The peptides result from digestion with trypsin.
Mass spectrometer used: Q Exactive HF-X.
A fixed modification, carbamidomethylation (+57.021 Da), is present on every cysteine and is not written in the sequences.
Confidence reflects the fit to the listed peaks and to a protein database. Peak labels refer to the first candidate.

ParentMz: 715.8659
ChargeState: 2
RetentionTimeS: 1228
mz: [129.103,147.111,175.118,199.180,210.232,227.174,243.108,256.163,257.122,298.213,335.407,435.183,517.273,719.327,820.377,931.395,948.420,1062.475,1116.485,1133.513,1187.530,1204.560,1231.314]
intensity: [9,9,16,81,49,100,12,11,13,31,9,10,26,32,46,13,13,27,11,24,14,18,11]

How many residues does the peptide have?
13 residues in total.

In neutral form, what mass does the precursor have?
1429.717 Da, from (m/z − 1.00728) × 2.

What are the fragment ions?
227.174 b2+; 199.180 a2+; 820.377 y7+; 719.327 y6+; 298.213 b3+; 1062.475 y9+; 517.273 y4+; 1133.513 y10+; 1204.560 y11+; 1187.530 y11-NH3+; 931.395 y8-NH3+; 257.122 QQ internal; 948.420 y8+; 243.108 NQ internal; 1116.485 y10-NH3+; 256.163 LAA internal; 147.111 y1+; 129.103 y1-H2O+

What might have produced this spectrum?
LLAANQTSDNQQK
ID confidence: secure, 99%

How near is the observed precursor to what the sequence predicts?
From the calculated m/z, 715.8653, an error of +0.8 ppm follows.

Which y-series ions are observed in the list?
y1, y4, y6, y7, y8, y9, y10 and y11.

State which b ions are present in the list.
b2 and b3.

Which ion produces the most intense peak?
m/z 227.174 corresponds to b2+, i.e. the first 2 residues (LL), charge 1+.